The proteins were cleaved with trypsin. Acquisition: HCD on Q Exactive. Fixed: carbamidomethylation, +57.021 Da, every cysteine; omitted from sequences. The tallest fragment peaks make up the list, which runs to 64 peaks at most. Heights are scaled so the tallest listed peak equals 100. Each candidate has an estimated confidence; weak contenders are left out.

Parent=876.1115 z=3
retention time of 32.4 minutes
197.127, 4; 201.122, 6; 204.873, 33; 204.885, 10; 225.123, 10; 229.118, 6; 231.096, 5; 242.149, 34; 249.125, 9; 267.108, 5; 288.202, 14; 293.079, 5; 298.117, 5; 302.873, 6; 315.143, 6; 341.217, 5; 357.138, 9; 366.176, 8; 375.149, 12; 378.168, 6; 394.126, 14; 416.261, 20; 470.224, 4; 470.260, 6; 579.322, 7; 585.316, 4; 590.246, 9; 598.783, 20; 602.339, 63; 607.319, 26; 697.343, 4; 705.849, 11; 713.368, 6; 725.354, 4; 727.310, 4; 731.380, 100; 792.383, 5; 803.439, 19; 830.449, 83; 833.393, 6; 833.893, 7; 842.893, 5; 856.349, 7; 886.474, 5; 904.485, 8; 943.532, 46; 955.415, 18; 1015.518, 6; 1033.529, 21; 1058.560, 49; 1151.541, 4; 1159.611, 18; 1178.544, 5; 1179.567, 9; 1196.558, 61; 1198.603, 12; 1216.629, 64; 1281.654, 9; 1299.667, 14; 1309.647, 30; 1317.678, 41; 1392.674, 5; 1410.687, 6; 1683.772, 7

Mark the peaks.
197.127 → internal-PV
201.122 → internal-VT
225.123 → b_2-NH3
229.118 → internal-VE
231.096 → internal-TE
242.149 → b_2
267.108 → internal-EH
288.202 → y_2
293.079 → internal-EM[Dioxidation]
315.143 → internal-WQ
341.217 → b_3
366.176 → internal-VEH
375.149 → internal-TGTD
378.168 → internal-M[Dioxidation]IT
394.126 → internal-TEM[Dioxidation]
416.261 → y_3
470.260 → b_4
579.322 → a_5
585.316 → y_4-NH3
590.246 → internal-PVTEM[Dioxidation]
598.783 → b_10++
602.339 → y_4
607.319 → b_5
705.849 → b_12++
713.368 → y_5-H2O
725.354 → b_13-H2O++
731.380 → y_5
803.439 → b_7
830.449 → y_6
833.393 → b_15-H2O++
833.893 → b_15-H2O++ iso1
886.474 → b_8-H2O
904.485 → b_8
943.532 → y_7
1015.518 → b_9-H2O
1033.529 → b_9
1058.560 → y_8
1159.611 → y_9
1178.544 → b_10-H2O
1196.558 → b_10
1216.629 → y_10
1281.654 → a_11
1299.667 → y_11-H2O
1309.647 → b_11
1317.678 → y_11
1392.674 → b_12-H2O
1410.687 → b_12
1683.772 → b_15

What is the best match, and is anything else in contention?
1. LQVEHPVTEM[Dioxidation]ITGTDLVEWQLR (90%)

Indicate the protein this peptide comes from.
Methylcrotonoyl-CoA carboxylase subunit alpha, mitochondrial (Mccc1, Q99MR8), residues 336 to 357.